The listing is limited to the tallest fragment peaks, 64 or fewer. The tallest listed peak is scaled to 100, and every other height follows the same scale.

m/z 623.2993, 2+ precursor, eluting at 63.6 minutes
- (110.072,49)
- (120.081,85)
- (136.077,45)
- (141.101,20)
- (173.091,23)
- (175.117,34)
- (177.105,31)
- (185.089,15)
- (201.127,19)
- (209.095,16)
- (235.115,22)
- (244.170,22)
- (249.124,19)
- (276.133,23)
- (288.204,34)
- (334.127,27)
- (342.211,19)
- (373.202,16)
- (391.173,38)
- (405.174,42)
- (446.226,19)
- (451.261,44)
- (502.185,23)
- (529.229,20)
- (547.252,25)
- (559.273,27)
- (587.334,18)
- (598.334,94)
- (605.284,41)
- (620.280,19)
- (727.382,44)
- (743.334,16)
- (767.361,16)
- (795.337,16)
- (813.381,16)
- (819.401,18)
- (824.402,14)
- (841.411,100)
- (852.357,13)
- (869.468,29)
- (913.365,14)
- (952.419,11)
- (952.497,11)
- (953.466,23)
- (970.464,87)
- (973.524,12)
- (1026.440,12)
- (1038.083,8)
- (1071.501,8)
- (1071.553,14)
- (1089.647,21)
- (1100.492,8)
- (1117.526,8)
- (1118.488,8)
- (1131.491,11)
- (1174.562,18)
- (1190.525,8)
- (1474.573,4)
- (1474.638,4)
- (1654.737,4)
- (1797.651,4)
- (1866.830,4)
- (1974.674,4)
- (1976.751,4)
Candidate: AGFENEFYLR
Confidence: confident
Monoisotopic mass: 1244.5826 Da; Precursor mass error: +1.2 ppm; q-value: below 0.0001
Peaks accounted for: {"F immonium": 120.081, "Y immonium": 136.077, "y1": 175.117, "b3": 276.133, "y2": 288.204, "b4": 405.174, "y3": 451.261, "b5-NH3": 502.185, "y8^2+": 559.273, "y4": 598.334, "y5": 727.382, "b7": 795.337, "y6-NH3": 824.402, "y6": 841.411, "y7": 970.464, "y8-NH3": 1100.492, "y8": 1117.526, "y9": 1174.562}

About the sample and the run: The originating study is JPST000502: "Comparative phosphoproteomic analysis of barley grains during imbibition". The sample: organism: Hordeum vulgare; strain: Golden Promise; material: embryo; extract: phosphopeptide enrichment (HAMMOC, titania). Protein digestion was performed with trypsin. Instrument: TripleTOF 5600.